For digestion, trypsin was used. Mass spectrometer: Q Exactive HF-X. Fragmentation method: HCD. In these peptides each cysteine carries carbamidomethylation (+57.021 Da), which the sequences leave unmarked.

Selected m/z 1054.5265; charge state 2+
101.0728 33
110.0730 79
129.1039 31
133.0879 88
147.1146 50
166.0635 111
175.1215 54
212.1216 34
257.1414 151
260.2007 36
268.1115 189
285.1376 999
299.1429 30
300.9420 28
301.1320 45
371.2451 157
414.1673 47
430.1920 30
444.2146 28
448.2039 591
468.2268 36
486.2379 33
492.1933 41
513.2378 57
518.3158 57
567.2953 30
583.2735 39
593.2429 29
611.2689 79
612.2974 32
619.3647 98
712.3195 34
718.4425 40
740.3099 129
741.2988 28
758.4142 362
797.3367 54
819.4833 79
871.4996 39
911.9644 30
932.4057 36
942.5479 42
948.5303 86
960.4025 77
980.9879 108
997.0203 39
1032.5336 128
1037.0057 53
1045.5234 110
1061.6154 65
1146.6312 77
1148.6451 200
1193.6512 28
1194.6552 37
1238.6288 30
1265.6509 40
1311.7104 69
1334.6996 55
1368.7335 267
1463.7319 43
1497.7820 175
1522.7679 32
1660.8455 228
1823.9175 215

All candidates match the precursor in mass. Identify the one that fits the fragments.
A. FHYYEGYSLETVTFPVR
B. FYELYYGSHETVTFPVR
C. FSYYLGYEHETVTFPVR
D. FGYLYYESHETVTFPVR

Choice A, FHYYEGYSLETVTFPVR. Totals of matched b and y ions: 20 for A, 7 for B, 7 for C and 7 for D.

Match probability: 99%
Peak identities: y(1) = 175.1215 | y(3) = 371.2451 | y(4) = 518.3158 | y(5) = 619.3647 | y(7) = 819.4833 | y(8) = 948.5303 | y(9) = 1061.6154 | y(10) = 1148.6451 | y(11) = 1311.7104 | y(12) = 1368.7335 | y(13) = 1497.7820 | y(14) = 1660.8455 | y(15) = 1823.9175 | y(16)++ = 980.9879 | b(2) = 285.1376 | b(3) = 448.2039 | b(4) = 611.2689 | b(5) = 740.3099 | b(6) = 797.3367 | b(7) = 960.4025 | b(3)-H2O = 430.1920 | a(2) = 257.1414 | a(4) = 583.2735 | a(5) = 712.3195 | a(7) = 932.4057 | p-H2O++ = 1045.5234 | int HY = 301.1320 | int HYYE = 593.2429 | immonium H = 110.0730